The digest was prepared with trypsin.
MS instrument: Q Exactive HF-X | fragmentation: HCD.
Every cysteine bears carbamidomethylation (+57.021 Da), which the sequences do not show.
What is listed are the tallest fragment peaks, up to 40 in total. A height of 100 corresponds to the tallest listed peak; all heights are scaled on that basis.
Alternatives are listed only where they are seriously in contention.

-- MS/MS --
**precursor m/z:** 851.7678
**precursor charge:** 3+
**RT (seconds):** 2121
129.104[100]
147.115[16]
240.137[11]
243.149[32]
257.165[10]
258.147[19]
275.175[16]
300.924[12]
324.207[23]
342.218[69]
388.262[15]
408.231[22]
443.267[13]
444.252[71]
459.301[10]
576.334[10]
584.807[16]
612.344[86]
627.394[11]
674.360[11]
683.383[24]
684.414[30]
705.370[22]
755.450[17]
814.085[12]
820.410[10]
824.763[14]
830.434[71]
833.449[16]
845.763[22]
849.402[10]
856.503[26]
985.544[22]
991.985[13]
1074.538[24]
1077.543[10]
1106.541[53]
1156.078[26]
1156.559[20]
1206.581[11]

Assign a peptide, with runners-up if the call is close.
GGKVTQDDLYESM(ox)KETAGPAALQK (prob. 99%)

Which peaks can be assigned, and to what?
147.115,y1+
275.175,y2+
388.262,y3+
459.301,y4+
627.394,y6+
684.414,y7+
755.450,y8+
856.503,y9+
985.544,y10+
674.360,y13++
820.410,y15++
991.985,y18++
1106.541,y20++
1156.078,y21++
243.149,b3+
342.218,b4+
443.267,b5+
1077.543,b10+
1206.581,b11+
849.402,b15++
129.104,y1-H2O+
257.165,y2-H2O+
258.147,y2-NH3+
1074.538,y20-CH4SO++
324.207,b4-H2O+
830.434,precursor-CH4SO+++
845.763,precursor-H2O+++
240.137,internal PAA